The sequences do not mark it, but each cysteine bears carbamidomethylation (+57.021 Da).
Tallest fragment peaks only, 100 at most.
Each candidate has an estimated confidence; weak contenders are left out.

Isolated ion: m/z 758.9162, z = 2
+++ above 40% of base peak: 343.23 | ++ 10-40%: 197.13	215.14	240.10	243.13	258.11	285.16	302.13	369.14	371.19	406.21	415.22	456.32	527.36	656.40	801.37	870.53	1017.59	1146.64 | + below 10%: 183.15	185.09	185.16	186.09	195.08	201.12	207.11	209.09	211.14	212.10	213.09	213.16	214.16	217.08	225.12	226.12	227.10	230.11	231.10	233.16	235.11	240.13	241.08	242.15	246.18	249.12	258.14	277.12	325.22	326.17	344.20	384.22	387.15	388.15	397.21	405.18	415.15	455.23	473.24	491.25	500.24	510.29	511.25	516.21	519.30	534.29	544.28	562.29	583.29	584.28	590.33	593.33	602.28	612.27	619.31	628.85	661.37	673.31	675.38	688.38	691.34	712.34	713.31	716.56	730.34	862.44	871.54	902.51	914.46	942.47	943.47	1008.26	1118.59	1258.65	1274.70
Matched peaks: {"internal-LP-CO": 183.15, "internal-PV": 197.13, "internal-LP": 211.14, "internal-TE-H2O": 213.09, "a2": 215.14, "b2-H2O": 225.12, "internal-EQ-CO": 230.11, "internal-TE": 231.10, "internal-EQ-H2O": 240.10, "b2": 243.13, "y2": 246.18, "internal-EF-CO": 249.12, "internal-EQ": 258.11, "internal-EF": 277.12, "internal-TEA": 302.13, "y3-H2O": 325.22, "y3": 343.23, "b3": 371.19, "internal-QEF": 405.18, "internal-LTEA": 415.22, "y4": 456.32, "internal-EFLT": 491.25, "b4": 500.24, "y5": 527.36, "y11-H2O^2": 628.85, "y6": 656.40, "y8": 870.53, "y9": 1017.59, "y10": 1146.64, "y11": 1274.70}
Match: IEQEFLTEALPVK [confident, 98%]
Elemental formula: C70H113N15O22
Calculated monoisotopic mass: 1515.8185 Da
Intensity explained: 64%
Bonds covered: 9 of 12
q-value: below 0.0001
Protein's organism: Homo sapiens
Precursor neutral mass: 1515.818 Da

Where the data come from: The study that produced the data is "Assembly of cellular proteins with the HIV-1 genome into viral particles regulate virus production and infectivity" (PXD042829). Origin (species): Homo sapiens. The sample: strain: SupT1; material: whole-cell lysate; dataset: whole-cell proteome. Proteolysis was carried out with trypsin. Tandem mass spectra were obtained on Q Exactive. These are deconvoluted peaks, so an ion of higher charge, the precursor included, can appear at its 1+ m/z.